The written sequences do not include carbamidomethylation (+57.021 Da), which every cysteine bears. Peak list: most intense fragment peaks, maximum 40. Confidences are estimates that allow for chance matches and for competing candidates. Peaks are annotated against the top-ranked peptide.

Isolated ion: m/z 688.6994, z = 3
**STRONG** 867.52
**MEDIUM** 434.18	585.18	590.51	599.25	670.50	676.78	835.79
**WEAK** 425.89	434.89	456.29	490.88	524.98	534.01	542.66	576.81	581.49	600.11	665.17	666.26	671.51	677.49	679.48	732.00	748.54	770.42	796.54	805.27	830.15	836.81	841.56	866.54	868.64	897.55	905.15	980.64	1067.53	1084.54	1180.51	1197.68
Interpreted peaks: y4 at 456.29, y7 +SNL at 770.42, y8 +P at 867.52, y8++ at 434.18, y9 +L at 980.64, y9++ at 490.88, b7 at 841.56, b9 +DQ at 1084.54, b9++ at 542.66, b10 +L at 1197.68, b10++ at 599.25, b13++ +PSN at 748.54, b16++ +LSI at 905.15, b9-NH3 at 1067.53, b9-H2O++ at 534.01, b10-H2O++ at 590.51, y8 iso1 at 868.64
Candidates, best first:
1) QNK(+8.01)LEYGDQLPSNLSIAR(+10.01) (prob. 90%)
Modifications: a heavy SILAC label on K3 and a heavy SILAC label on R18
Chemical formula: C76[13C]12H144N20[15N]6O30
Calculated mass: 2063.0766 Da
Precursor mass error: -0.1 ppm
Share of listed intensity explained: 61%
Bond coverage: 7 of 17
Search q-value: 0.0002
Protein match: Transcriptional regulator, GntR family protein (NWMN_1186, A0A0H3K8E7)
Neutral mass: 2063.076 Da
Order not fixed by the main ion series: Q1-G7, D8-Q9, S12-N13, S15-I16, A17-R18

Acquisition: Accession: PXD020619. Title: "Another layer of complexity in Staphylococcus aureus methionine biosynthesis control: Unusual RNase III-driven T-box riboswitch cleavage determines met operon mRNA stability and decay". Sample origin: Staphylococcus aureus subsp. aureus str. Newman. Experimental condition: strain: Newman; material: cells; medium: chemically defined medium without methionine; treatment: methionine addition after methionine deprivation; dose: 10 mM methionine. The proteins had been digested by trypsin. Fragment tolerance: 0.5 m/z.